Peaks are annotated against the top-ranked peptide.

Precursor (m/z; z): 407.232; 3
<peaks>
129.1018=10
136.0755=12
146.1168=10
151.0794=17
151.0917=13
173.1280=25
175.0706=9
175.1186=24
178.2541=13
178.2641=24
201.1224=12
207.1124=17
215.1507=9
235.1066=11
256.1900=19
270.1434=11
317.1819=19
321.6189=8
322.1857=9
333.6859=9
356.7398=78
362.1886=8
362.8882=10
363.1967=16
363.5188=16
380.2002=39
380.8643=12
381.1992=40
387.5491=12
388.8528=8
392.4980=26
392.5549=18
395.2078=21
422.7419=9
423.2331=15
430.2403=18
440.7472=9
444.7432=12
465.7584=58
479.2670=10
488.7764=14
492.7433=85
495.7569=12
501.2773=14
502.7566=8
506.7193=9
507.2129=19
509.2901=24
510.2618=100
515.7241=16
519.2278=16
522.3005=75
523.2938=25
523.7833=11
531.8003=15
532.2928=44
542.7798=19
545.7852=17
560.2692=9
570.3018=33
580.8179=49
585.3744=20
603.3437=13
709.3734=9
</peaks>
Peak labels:
y1 +R 175.1186
y2 +F 322.1857
y3 +T 423.2331
y4 +F 570.3018
y7++ +HLR 488.7764
y8++ +S 532.2928
b3 +RSH 381.1992
y5-NH3 709.3734
y8-NH3++ 523.7833
b5-NH3++ 317.1819
b7-H2O++ 440.7472
Sequences that fit: {"RSHLRFTFR": "high, 99%"}
Mods: none
Formula: C55H86N20O12
Calculated monoisotopic mass: 1218.6734 Da
Share of listed intensity explained: 17%
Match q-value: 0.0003
Source protein: Dedicator of cytokinesis protein 1 (DOCK1, Q14185)
Residues: 506-514
Organism: Homo sapiens
Precursor neutral mass: 1218.674 Da
Order not shown by the fragments: L4-R5

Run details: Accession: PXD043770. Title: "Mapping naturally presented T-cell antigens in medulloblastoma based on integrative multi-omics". The analysed material came from Homo sapiens. The sample: material: brain tumor tissue; clinical group: medulloblastoma; extract: HLA class I immunoprecipitation (W6/32). The peptides under study were measured in the absence of a protease digestion step. Recorded with CID fragmentation (instrument: Orbitrap Fusion Lumos).